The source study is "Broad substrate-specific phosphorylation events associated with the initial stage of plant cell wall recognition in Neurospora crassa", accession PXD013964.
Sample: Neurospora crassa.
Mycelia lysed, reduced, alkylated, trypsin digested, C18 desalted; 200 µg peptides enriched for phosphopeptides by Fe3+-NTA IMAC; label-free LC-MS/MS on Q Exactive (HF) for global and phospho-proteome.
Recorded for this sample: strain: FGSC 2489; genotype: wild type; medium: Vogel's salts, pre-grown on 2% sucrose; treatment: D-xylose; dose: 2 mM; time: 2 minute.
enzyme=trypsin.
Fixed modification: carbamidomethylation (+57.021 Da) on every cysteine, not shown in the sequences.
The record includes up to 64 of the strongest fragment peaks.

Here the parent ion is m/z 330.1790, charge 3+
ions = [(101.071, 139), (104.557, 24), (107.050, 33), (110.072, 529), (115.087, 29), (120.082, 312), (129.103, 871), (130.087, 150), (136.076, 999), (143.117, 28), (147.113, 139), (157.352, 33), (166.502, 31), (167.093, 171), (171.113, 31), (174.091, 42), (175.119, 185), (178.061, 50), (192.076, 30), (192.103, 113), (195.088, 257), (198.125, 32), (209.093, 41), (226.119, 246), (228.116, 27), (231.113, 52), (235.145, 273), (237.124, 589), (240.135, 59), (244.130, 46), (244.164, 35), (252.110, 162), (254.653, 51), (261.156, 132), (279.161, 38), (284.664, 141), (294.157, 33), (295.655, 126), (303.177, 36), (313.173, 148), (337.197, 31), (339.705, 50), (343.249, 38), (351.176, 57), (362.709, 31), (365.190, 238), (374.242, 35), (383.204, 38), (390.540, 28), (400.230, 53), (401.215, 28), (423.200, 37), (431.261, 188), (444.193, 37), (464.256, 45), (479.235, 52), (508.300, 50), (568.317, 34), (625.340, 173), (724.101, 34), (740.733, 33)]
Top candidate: TYVGHGINK, probability 99%
Modified residues: none | Chemical formula: C44H69N13O13 | Share of listed intensity explained: 64% | Cleavages seen: 7 of 8 | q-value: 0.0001 | Protein match: Methionine aminopeptidase (NCU06923, Q7S3D0) | Taxon: Neurospora crassa | Order not fixed by the main ion series: T1-Y2
Marked peaks: 147.113 is y1+, 261.156 is y2+, 374.242 is y3+, 431.261 is y4+, 568.317 is y5+, 284.664 is y5++, 625.340 is y6+, 313.173 is y6++, 362.709 is y7++, 129.103 is y1-H2O+, 130.087 is y1-NH3+, 244.130 is y2-NH3+, 237.124 is a2+, 143.117 is int(GI-CO), 167.093 is int(GH-CO), 171.113 is int(GI), 195.088 is int(GH), 252.110 is int(GHG), 294.157 is int(VGH), 351.176 is int(VGHG), 110.072 is immonium H, 136.076 is immonium Y